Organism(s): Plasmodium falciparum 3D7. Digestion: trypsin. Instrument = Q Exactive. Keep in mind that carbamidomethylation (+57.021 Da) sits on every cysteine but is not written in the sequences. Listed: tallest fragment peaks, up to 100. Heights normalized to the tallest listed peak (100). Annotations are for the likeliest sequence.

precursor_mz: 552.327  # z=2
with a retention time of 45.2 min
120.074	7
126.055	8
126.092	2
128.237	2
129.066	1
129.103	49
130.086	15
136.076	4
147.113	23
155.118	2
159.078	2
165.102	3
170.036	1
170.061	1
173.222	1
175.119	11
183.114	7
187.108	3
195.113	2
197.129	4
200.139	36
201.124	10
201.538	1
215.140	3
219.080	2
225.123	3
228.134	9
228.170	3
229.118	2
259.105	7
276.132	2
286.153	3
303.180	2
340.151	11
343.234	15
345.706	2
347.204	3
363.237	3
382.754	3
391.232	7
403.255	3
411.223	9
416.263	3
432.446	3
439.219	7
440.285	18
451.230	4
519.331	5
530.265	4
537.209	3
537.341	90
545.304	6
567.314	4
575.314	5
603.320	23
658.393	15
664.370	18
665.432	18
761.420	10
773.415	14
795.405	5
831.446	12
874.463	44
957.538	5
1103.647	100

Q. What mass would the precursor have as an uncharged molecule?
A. Taking the proton mass 1.00728 off the m/z and then multiplying by 2 gives 1102.639 Da.

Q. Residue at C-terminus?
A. K = lysine.

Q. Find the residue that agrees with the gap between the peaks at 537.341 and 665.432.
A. Peak-to-peak difference 128.091; matches lysine (K), residue mass 128.095.

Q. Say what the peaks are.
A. y1 +K = 147.113, y3 +PV = 343.234, y4 +P = 440.285, y5 +P = 537.341, y6 +K = 665.432, y7^2 +V = 382.754, b2 +[-17.0265]-QL = 225.123, b3 +D = 340.151, b4 +V = 439.219, b5 +K = 567.314, b6 +P = 664.370, b7 +P = 761.420, b9 +PV = 957.538, y1-H2O = 129.103, y1-NH3 = 130.086, y2-H2O = 228.170, a2 = 197.129, a4 = 411.223, prec = 1103.647, int. PPPV = 391.232

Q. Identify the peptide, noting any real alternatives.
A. [-17.0265]-QLDVKPPPVK - 0.99